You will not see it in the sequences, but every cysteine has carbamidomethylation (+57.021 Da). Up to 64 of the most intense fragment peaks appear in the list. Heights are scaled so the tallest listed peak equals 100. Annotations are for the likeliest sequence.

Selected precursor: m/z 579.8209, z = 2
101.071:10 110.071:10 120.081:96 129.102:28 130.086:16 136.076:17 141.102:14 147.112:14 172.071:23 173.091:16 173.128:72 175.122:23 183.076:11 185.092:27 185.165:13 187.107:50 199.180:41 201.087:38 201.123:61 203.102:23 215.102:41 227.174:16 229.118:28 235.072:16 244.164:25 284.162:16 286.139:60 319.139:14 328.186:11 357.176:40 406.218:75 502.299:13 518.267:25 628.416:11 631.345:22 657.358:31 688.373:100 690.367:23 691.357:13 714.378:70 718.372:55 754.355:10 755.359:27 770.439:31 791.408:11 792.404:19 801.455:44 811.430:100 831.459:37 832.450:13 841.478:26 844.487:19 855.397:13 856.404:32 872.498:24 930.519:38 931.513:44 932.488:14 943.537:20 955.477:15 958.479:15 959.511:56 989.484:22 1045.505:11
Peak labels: 175.122 -> y1+ +R | 502.299 -> y4+ +EVV | 631.345 -> y5+ +E | 718.372 -> y6+ +S | 831.459 -> y7+ +I | 930.519 -> y8+ +V | 229.118 -> b2+ +EV | 328.186 -> b3+ +V | 657.358 -> b6+ +ISE | 201.123 -> a2+
Leading candidate: EVVISEEVVR
Posterior probability: 95%
Next best: none
PTMs: none
Error: -1.7 ppm
Matched intensity: 16%
Neutral mass: 1157.627 Da
Residues whose order the peaks leave open: E1-V2, E7-V9
Probable second peptide in the scan: DVAALGITNQR, 2+, precursor 579.32. Ions: 215.102 -> b2+ | 286.139 -> b3+ | 357.176 -> b4+ | 518.267 -> y4+ | 688.373 -> y6+ | 801.455 -> y7+ | 872.498 -> y8+ | 943.537 -> y9+

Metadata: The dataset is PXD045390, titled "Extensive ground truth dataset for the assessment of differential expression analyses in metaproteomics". The digest was prepared with trypsin. Fragment spectra were generated by HCD and measured on Orbitrap Exploris 480.